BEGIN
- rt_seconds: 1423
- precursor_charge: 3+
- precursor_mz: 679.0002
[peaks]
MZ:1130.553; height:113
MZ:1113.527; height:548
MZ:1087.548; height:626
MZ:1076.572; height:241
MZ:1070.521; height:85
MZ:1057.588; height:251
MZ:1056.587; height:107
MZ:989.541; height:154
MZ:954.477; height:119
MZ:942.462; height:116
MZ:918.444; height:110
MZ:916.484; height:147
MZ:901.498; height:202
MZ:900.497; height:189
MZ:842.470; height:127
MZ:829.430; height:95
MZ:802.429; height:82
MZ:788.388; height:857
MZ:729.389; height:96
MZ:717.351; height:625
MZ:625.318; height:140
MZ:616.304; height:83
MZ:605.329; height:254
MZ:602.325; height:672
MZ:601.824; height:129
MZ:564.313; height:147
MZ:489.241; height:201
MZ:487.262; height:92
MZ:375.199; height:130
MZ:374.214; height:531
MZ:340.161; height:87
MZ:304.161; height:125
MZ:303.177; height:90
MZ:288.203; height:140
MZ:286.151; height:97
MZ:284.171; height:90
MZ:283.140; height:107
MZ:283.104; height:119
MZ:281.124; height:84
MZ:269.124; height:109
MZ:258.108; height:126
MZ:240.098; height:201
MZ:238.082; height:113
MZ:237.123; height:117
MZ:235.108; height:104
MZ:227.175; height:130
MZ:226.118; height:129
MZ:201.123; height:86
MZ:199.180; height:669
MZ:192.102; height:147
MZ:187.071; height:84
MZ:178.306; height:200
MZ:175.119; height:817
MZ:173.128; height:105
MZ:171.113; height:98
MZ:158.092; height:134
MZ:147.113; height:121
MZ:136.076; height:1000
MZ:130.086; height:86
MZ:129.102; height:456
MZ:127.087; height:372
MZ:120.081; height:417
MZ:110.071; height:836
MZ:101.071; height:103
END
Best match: YTQSSPGTHSFIIEQPSR
Confidence: very likely
Chemical formula: C89H135N25O30
Calculated monoisotopic mass: 2033.9807 Da
Matched intensity: 28%
Measured neutral mass: 2033.979 Da
Residues whose order the peaks leave open: Y1-H9, Q15-S17
Peaks accounted for:
mz,ion
101.071,immonium Q
110.071,immonium H
120.081,immonium F
136.076,immonium Y
158.092,y1-NH3
175.119,y1
237.123,a2
487.262,y4
616.304,y5
729.389,y6
842.470,y7
989.541,y8
1076.572,y9

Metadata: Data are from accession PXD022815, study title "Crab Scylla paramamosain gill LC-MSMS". organism=Scylla paramamosain. Digestion enzyme: trypsin. The fragmentation method was HCD, and the measurements were made on Orbitrap Fusion Lumos.